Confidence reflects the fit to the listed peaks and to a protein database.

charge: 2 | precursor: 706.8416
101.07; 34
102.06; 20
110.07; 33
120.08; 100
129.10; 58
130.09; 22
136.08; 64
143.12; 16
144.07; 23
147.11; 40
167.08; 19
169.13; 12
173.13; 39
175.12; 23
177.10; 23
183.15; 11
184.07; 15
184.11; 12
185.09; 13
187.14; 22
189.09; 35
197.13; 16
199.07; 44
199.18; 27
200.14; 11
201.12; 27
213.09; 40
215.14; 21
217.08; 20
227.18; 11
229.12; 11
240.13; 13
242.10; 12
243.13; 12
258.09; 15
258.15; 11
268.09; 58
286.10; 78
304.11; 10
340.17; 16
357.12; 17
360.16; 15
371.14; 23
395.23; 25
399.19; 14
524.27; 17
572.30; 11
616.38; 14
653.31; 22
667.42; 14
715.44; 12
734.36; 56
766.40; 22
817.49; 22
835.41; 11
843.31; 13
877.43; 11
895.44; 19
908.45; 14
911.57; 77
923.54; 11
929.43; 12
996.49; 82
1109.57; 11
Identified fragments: 147.11 y1, 395.23 y3, 524.27 y4, 653.31 y5, 766.40 y6, 895.44 y7, 996.49 y8, 1109.57 y9, 217.08 b2, 304.11 b3, 129.10 y1-H2O, 130.09 y1-NH3, 877.43 y7-H2O, 199.07 b2-H2O, 286.10 b3-H2O, 399.19 b4-H2O, 189.09 a2, 102.06 Imm-E, 120.08 Imm-F
Peptide candidates:
1. DTSITEIEETFK, probability 99%
Mods: none
Calculated monoisotopic mass: 1411.6719 Da
Mass error: -2.3 ppm
Backbone bonds with an ion: 9 of 11
Source protein: V-type proton ATPase subunit F (drd4-rs, A0A8P4GKB4)
Residues: 42-53
Protein's organism: Dicentrarchus labrax
Measured neutral mass: 1411.669 Da
Stretches of unproven order: D1-T2, T10-F11

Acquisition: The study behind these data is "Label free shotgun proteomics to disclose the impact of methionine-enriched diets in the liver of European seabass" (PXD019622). Source species: Dicentrarchus labrax. Conditions of this sample: material: liver; time: 85 days of feeding. The enzyme used for digestion was trypsin. Data acquired on Q Exactive.